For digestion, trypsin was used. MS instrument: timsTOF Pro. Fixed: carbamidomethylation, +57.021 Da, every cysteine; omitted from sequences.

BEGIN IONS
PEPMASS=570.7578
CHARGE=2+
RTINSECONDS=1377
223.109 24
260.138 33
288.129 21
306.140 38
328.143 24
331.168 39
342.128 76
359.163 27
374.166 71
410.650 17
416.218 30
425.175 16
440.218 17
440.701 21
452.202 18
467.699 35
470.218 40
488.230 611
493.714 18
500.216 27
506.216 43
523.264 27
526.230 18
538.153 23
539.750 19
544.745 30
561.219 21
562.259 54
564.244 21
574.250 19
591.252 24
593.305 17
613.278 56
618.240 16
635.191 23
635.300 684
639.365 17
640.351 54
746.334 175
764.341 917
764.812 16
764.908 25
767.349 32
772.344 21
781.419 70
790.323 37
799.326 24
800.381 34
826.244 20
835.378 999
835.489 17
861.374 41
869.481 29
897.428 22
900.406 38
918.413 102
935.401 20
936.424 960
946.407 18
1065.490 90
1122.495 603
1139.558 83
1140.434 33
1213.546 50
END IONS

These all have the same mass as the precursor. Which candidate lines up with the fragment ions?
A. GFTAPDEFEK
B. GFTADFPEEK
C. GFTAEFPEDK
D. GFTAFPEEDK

C

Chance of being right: 99%
Assignments: 835.378 y7; 936.424 y8; 764.341 y6; 635.300 y5; 488.230 y4; 746.334 y6-H2O; 918.413 y8-H2O; 1065.490 y9-H2O; 342.128 int PED; 374.166 y6-NH3 2+; 506.216 b5; 861.374 b8-H2O; 470.218 y4-H2O; 306.140 b3; 288.129 b3-H2O